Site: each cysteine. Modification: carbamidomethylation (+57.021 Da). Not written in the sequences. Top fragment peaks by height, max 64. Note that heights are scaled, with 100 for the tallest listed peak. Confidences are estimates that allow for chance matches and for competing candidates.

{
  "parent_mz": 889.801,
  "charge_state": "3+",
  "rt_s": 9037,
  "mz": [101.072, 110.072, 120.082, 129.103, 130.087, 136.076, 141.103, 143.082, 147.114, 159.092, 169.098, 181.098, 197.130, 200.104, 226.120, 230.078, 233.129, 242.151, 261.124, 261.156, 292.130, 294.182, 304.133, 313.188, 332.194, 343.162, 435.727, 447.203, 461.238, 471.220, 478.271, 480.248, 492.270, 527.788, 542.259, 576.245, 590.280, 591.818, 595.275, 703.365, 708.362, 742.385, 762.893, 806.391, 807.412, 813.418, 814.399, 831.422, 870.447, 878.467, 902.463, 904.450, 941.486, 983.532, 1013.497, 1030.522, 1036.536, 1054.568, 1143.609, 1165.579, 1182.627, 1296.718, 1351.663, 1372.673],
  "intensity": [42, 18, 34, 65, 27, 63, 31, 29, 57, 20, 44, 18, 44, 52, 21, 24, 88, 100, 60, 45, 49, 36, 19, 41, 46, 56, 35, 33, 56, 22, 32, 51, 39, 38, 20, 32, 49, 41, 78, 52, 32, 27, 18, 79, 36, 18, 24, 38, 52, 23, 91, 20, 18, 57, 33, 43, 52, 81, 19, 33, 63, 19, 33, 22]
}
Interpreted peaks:
m/z 147.114: y1
m/z 261.156: y2
m/z 332.194: y3
m/z 461.238: y4
m/z 590.280: y5
m/z 703.365: y6
m/z 831.422: y7
m/z 902.463: y8
m/z 1030.522: y9
m/z 1143.609: y10
m/z 1372.673: y12
m/z 807.412: y14(2+)
m/z 143.082: b2
m/z 242.151: b3
m/z 313.188: b4
m/z 870.447: b9
m/z 435.727: b9(2+)
m/z 983.532: b10
m/z 492.270: b10(2+)
m/z 1054.568: b11
m/z 527.788: b11(2+)
m/z 1182.627: b12
m/z 591.818: b12(2+)
m/z 762.893: b15(2+)
m/z 129.103: y1-H2O
m/z 130.087: y1-NH3
m/z 813.418: y7-H2O
m/z 814.399: y7-NH3
m/z 1013.497: y9-NH3
m/z 200.104: AQ internal
m/z 230.078: ND internal
m/z 343.162: IND internal
m/z 471.220: QIND internal
m/z 101.072: imm. Q
Sequence: AAVAQASRDLAQINDLQAQLEEANK, near certain
PTMs: none | Elemental formula: C111H187N35O41 | Intensity explained: 57% | Backbone bonds with an ion: 18 of 24 | Protein match: Unconventional myosin-XVIIIa (MYO18A, Q92614) | Organism: Homo sapiens | Observed mass: 2666.381 Da | Order not fixed by the main ion series: Q5-D9, N14-D15

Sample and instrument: Material from Homo sapiens was analysed. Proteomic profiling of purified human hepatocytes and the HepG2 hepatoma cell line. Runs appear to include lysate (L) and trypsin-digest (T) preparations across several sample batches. For digestion, trypsin was used. Fragmentation by HCD.